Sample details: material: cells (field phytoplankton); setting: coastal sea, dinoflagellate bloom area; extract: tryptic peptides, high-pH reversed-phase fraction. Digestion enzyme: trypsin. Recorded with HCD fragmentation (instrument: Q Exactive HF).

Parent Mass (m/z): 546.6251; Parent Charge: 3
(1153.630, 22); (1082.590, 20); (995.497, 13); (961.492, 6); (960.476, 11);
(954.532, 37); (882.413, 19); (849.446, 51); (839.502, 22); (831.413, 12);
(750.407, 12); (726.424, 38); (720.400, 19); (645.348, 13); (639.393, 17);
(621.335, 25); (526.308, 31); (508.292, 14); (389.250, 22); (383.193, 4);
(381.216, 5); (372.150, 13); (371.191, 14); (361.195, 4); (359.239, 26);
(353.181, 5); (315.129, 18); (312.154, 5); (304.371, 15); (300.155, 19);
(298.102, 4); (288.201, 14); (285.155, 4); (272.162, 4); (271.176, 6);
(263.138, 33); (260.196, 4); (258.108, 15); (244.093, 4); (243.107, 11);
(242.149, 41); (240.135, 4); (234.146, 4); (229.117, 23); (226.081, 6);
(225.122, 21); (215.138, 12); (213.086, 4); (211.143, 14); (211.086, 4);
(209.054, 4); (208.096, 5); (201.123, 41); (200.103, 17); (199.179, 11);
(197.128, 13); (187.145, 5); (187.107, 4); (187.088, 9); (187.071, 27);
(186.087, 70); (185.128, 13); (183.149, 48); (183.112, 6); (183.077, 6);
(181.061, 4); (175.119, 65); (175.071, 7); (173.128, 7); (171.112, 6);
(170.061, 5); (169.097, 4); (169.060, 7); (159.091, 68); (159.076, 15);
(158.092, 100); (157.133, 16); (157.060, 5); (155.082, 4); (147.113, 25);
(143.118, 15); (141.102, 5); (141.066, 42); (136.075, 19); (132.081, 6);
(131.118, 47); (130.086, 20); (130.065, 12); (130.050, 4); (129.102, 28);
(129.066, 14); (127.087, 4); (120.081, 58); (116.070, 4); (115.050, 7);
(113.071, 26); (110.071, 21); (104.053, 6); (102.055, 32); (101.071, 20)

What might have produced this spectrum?
NAGEIAQDLSLHTIR (99%)

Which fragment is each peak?
175.119	y1
288.201	y2
389.250	y3
526.308	y4
639.393	y5
726.424	y6
839.502	y7
954.532	y8
1082.590	y9
1153.630	y10
186.087	b2
243.107	b3
372.150	b4
271.176	y2-NH3
508.292	y4-H2O
169.060	b2-NH3
226.081	b3-NH3
158.092	a2
258.108	int(AGE)
300.155	int(GEI)
315.129	int(AQD)
371.191	int(AGEI)
101.071	imm Q
102.055	imm E
110.071	imm H
187.088	b2 isotope

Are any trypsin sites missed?
None.

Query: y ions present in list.
y1, y2, y3, y4, y5, y6, y7, y8, y9 and y10.

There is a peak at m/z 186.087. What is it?
m/z 186.087 is labelled b2, which refers to the first 2 residues (NA), charge 1+.